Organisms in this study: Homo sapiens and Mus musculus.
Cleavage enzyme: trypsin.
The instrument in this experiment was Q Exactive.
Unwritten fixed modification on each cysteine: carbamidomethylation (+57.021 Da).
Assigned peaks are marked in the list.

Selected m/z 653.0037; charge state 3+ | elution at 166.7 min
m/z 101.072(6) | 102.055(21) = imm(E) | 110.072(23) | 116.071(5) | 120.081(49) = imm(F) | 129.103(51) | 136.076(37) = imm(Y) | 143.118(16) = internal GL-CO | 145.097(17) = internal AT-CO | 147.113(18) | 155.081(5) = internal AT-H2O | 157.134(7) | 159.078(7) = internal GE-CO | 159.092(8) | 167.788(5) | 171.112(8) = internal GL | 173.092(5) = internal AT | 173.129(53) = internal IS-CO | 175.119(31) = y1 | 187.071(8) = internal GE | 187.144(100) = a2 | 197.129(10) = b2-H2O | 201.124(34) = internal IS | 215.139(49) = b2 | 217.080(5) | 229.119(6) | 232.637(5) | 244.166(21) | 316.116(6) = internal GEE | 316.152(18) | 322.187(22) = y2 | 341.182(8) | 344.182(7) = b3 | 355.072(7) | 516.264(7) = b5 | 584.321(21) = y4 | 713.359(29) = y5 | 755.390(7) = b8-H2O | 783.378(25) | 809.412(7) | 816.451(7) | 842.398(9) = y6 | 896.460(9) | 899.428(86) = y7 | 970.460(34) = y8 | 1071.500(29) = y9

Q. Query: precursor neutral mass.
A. It comes to 1955.989 Da, via (m/z − 1.00728) × 3.

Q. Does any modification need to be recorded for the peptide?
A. Nope.

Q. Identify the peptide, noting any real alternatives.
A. TLEATISGLTAGEEYVFR
Confidence: 0.99